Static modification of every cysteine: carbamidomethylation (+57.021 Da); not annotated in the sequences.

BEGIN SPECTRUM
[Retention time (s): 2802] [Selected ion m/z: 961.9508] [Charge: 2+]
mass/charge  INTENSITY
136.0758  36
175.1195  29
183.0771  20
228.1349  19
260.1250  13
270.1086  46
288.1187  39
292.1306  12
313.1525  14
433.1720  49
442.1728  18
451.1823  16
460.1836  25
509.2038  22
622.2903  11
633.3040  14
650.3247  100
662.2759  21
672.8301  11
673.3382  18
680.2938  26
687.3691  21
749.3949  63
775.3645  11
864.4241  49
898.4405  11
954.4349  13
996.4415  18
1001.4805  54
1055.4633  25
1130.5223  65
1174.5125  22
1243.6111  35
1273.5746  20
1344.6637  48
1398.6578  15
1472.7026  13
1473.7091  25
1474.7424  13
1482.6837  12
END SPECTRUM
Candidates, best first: {"[+42.0106]-SASYQTIEHDVPQSYR": 0.99}
PTMs: acetylation on the N-terminus
Calculated monoisotopic mass: 1921.8806 Da
Precursor mass error: +3.3 ppm
Bonds covered: 10 of 15
Observed mass: 1921.887 Da
Order taken from the database: S1-S3, P12-Y15
Fragment ions:
  175.1195 y1+
  650.3247 y5+
  749.3949 y6+
  864.4241 y7+
  1001.4805 y8+
  1130.5223 y9+
  1243.6111 y10+
  1344.6637 y11+
  672.8301 y11++
  1472.7026 y12+
  288.1187 b3+
  451.1823 b4+
  680.2938 b6+
  1174.5125 b10+
  1273.5746 b11+
  633.3040 y5-NH3+
  183.0771 b2-H2O+
  270.1086 b3-H2O+
  433.1720 b4-H2O+
  662.2759 b6-H2O+
  775.3645 b7-H2O+
  260.1250 a3+
  292.1306 int(YQ)
  313.1525 int(PQS)
  136.0758 immonium Y
  673.3382 y11++ isotope

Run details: Apparently 1 µg total protein injected on a Q Exactive with a 12 cm column at room temperature; acetic acid may have been used in extraction. Protein digestion was performed with trypsin. Note that fragmentation was by HCD.